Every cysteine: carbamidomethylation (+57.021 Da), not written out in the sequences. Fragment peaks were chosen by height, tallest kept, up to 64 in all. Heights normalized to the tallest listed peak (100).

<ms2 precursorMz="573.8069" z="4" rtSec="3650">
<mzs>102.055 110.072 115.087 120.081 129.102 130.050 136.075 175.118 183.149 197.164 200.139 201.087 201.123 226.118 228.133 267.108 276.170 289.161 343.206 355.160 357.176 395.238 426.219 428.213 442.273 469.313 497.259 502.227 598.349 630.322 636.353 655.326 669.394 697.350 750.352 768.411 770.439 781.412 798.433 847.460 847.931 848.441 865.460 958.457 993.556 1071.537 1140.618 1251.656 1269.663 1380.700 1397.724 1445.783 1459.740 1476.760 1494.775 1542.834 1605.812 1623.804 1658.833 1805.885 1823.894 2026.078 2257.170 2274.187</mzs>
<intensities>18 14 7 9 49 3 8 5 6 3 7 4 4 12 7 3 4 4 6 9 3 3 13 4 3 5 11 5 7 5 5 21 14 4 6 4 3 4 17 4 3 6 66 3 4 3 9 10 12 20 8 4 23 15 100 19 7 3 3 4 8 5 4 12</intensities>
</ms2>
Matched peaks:
175.118	y1 +R
289.161	y2 +N
426.219	y3 +H
497.259	y4 +A
655.326	y6 +GT
768.411	y7 +I
865.460	y8 +P
993.556	y9 +K
1140.618	y10 +F
1269.663	y11 +E
1397.724	y12 +Q
1494.775	y13 +P
1623.804	y14 +E
847.931	y15 2+ +A
1823.894	y16 +E
469.313	b4
598.349	b5 +E
669.394	b6 +A
798.433	b7 +E
847.460	y8-H2O
848.441	y8-NH3
1251.656	y11-H2O
1380.700	y12-NH3
1476.760	y13-H2O
1605.812	y14-H2O
1805.885	y16-H2O
781.412	b7-NH3
770.439	a7
200.139	IN-CO internal
201.087	EA internal
226.118	PQ internal
228.133	IN internal
276.170	FK internal
355.160	EPQ internal
357.176	NLE internal
428.213	NLEA internal
502.227	PQEF internal
630.322	PQEFK internal
102.055	immonium E
110.072	immonium H
120.081	immonium F
Best hit: KINLEAEPQEFKPIGTAHNR (firm, 99%)
Modified residues: none
Calculated monoisotopic mass: 2291.2022 Da
Precursor mass error: -1.6 ppm
Matched intensity: 72%
Bonds covered: 15 of 19
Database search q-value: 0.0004
From protein: PDZ and LIM domain protein 3 (Pdlim3, O70209)
Protein positions: 102-121
Neutral mass: 2291.198 Da
Stretches of unproven order: K1-L4, G15-T16

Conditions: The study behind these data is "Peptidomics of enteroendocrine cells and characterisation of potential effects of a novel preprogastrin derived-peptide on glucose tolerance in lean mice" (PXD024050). Origin (species): Mus musculus. The peptides were analyzed without enzymatic digestion. The experiment used Q Exactive as its mass spectrometer.